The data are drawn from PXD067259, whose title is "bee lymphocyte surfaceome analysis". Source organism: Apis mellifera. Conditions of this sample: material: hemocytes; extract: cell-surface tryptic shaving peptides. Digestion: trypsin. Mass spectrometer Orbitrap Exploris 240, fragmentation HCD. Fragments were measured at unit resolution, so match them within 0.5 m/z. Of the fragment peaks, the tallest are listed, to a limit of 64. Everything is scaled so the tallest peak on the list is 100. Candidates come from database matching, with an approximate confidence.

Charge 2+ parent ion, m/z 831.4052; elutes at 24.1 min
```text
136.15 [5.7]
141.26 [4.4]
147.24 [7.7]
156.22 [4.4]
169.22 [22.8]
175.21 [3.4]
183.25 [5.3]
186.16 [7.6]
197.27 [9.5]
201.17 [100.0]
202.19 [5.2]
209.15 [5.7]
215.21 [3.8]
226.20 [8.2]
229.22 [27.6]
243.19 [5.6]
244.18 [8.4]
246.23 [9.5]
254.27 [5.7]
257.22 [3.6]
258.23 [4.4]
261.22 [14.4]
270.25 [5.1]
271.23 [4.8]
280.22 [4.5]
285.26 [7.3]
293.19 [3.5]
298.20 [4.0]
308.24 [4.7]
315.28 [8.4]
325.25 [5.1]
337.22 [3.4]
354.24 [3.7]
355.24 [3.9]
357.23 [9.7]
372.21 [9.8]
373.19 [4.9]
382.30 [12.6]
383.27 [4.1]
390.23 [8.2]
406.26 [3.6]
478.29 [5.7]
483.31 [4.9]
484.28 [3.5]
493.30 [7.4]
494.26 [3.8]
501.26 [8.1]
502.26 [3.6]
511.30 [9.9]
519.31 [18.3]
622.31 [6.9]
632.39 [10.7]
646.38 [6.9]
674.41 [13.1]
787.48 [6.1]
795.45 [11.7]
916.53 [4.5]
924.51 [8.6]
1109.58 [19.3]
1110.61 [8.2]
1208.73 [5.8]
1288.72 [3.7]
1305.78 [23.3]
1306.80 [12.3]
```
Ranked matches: {"DIQPVGQEYIEENK": 0.99}
Modifications: none | Calculated monoisotopic mass: 1660.7944 Da | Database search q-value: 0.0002 | From protein: Zinc finger RNA-binding protein isoform X1 (552046, A0A7M7GMW9) | Measured neutral mass: 1660.796 Da | Order taken from the database: D1-I2, G6-Q7
Ions assigned:
y1 147.24
y2 261.22
y3 390.23
y4 519.31
y5 632.39
y6 795.45
y7 924.51
y9 1109.58
y10 1208.73
y11 1305.78
b2 229.22
b3 357.23
y2-H2O 243.19
y2-NH3 244.18
y3-H2O 372.21
y4-H2O 501.26
y11-NH3 1288.72
a2 201.17
Imm-Y 136.15
y9 iso1 1110.61
y11 iso1 1306.80